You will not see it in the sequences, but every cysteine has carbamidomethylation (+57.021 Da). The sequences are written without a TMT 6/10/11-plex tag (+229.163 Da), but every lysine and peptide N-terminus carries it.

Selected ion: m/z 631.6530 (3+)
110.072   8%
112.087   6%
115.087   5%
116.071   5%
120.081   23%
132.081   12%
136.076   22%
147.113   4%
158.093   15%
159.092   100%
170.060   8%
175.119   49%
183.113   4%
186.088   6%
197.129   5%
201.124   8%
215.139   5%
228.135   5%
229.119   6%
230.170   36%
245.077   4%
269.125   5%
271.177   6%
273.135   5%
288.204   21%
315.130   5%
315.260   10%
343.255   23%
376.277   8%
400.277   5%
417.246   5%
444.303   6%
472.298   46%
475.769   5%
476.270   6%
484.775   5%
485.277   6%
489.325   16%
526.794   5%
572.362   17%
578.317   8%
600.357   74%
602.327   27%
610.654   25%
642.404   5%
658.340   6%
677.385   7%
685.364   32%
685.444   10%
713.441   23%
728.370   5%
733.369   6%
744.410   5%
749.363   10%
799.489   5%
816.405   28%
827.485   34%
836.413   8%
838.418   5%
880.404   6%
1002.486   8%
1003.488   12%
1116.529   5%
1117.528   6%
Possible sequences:
- IEQINWM[Oxidation]MGQEIR - low
- IEQINWMM[Oxidation]GQEIR - low
Neutral mass: 1891.937 Da
Fragment matches (top candidate):
immonium R-NH3	112.087
y1-NH3	158.093
immonium W	159.092
y1	175.119
int GQ	186.088
int IN	228.135
whole tag	230.170
y2-NH3	271.177
y2	288.204
int GQE	315.130
a1	315.260
b1	343.255
y3	417.246
a2	444.303
b2	472.298
a3	572.362
b3	600.357
y5	602.327
a4	685.444
b4	713.441
y6	733.369
a5	799.489
y7-CH4SO	816.405
b5	827.485
y7	880.404
y8-CH4SO	1002.486
y9-CH4SO	1116.529
y9-CH4SO isotope	1117.528

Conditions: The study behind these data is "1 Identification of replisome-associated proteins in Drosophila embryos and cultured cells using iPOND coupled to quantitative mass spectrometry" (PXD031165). Species: Drosophila melanogaster. The sample: extract: iPOND streptavidin pull-down of EdU-labelled nascent chromatin; multiplexed conditions: EdU pulse and thymidine chase replicates. Digestion enzyme: trypsin. Fragmentation: HCD.